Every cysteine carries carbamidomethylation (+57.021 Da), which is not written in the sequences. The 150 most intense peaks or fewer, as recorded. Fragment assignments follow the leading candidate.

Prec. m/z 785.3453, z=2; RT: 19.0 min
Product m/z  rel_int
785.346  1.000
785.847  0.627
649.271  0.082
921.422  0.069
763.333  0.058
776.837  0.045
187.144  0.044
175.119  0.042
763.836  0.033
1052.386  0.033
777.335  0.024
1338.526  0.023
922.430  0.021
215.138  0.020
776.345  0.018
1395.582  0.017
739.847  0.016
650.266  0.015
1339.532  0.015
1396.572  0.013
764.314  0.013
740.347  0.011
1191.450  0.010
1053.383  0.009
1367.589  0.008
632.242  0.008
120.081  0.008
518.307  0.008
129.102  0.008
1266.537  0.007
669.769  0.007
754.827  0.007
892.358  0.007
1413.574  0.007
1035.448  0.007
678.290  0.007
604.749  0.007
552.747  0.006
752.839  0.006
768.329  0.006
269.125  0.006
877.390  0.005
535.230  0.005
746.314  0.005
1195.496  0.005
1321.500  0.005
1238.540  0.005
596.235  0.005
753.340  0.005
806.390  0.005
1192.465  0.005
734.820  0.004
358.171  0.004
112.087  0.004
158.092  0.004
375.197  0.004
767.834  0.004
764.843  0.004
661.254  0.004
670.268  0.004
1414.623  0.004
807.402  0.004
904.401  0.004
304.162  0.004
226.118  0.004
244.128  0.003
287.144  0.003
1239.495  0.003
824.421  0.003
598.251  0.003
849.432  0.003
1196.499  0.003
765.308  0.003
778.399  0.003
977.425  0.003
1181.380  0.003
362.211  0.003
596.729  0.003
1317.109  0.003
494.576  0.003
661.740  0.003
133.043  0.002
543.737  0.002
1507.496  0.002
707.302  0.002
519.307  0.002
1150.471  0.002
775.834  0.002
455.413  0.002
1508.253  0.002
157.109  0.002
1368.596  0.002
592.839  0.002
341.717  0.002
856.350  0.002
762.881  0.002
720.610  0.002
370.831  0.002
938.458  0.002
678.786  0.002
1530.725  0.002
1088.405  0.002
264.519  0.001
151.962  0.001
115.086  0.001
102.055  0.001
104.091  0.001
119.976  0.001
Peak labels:
y1	175.119
y2	304.162
y3	375.197
y4	535.230
y5	649.271
y7	892.358
y8	1052.386
y9^2	604.749
y10^2	678.290
y11^2	734.820
b2	215.138
b3	362.211
b4	518.307
b6	806.390
b7	921.422
b9	1195.496
b9^2	598.251
b10	1266.537
b11	1395.582
y1-H2O	157.109
y1-NH3	158.092
y3-NH3	358.171
y5-NH3	632.242
y9-NH3	1191.450
y9-NH3^2	596.235
y10-NH3	1338.526
y10-NH3^2	669.769
b7-NH3	904.401
a2	187.144
a6	778.399
a10	1238.540
a11	1367.589
parent-H2O^2	776.345
parent-NH3^2	776.837
parent^2	785.346
immonium E	102.055
immonium R-NH3	112.087
immonium F	120.081
immonium C(cam)	133.043
b4 iso1	519.307
y10-NH3^2 iso1	670.268
y10^2 iso1	678.786
parent-NH3^2 iso1	777.335
parent^2 iso1	785.847
b7 iso1	922.430
y8 iso1	1053.383
b9 iso1	1196.499
y10-NH3 iso1	1339.532
a11 iso1	1368.596
Proposed sequence: TIFRCQDNCAER
Match confidence: confident, 99%
Precursor error: -4.0 ppm
Backbone bonds with an ion: 11 of 11
Order taken from the database: none

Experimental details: Sample conditions: run type: standard. These are HCD spectra. Origin: chemical peptide synthesis.